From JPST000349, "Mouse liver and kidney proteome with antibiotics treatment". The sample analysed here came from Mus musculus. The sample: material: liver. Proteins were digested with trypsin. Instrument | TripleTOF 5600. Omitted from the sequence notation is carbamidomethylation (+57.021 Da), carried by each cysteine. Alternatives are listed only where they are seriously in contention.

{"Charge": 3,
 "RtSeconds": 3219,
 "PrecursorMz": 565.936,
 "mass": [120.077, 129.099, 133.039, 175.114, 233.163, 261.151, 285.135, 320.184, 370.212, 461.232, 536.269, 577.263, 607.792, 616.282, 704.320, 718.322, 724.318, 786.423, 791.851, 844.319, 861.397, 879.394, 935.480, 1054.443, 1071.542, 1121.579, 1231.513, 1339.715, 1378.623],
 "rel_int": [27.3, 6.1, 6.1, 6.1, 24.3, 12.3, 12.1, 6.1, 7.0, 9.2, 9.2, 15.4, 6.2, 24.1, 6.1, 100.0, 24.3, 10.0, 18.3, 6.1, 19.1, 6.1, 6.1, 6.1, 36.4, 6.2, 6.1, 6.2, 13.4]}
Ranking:
1. LFGFCPLHFEGSER: 99%
Chemical formula: C78H110N20O21S; Calculated monoisotopic mass: 1694.7875 Da; Cleavages seen: 8 of 13; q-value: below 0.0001; Protein: Macrophage mannose receptor 1 (Mrc1, Q61830); Protein positions: 205-218; Organism: Mus musculus
Peak labels: 577.263 [y5]; 724.318 [y6]; 861.397 [y7]; 1071.542 [y9]; 536.269 [y9^2+]; 616.282 [y10^2+]; 1378.623 [y11]; 718.322 [y12^2+]; 791.851 [y13^2+]; 704.320 [b6-H2O]; 233.163 [a2]; 285.135 [int(HF)]